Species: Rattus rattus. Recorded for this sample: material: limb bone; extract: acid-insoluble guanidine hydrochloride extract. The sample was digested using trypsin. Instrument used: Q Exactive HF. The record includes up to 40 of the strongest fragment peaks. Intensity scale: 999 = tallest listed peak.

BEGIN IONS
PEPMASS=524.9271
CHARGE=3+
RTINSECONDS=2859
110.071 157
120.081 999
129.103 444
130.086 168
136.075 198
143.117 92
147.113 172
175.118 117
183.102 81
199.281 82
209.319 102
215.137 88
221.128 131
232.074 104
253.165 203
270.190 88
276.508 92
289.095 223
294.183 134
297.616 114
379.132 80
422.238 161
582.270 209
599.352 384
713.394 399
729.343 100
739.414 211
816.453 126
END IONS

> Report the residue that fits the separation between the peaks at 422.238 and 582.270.
Between the peaks lies a gap of 160.032, matching cysteine (C) with carbamidomethylation, for which the residue mass is 160.031.

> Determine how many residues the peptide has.
A total of 13 residues.

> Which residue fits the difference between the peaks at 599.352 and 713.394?
Gap of 114.042 observed, consistent with residue mass 114.043 for asparagine (N).

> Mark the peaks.
147.113 (y1); 294.183 (y2); 422.238 (y4); 582.270 (y5); 729.343 (y6); 270.190 (b2); 599.352 (b5); 713.394 (b6); 129.103 (y1-H2O); 130.086 (y1-NH3); 253.165 (b2-NH3); 215.137 (int. IT); 232.074 (int. C[Carbamidomethyl]A); 289.095 (int. C[Carbamidomethyl]AG); 120.081 (Imm-F)

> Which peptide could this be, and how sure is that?
IRITDNMFC[Carbamidomethyl]AGFK (prob. 99%)

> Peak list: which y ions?
y1, y2, y4, y5 and y6.

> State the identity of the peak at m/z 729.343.
The ion y6 accounts for m/z 729.343: the last 6 residues (FCAGFK), charge 1+.

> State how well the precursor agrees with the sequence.
Using the theoretical m/z of 524.9269, one obtains an error of +0.4 ppm.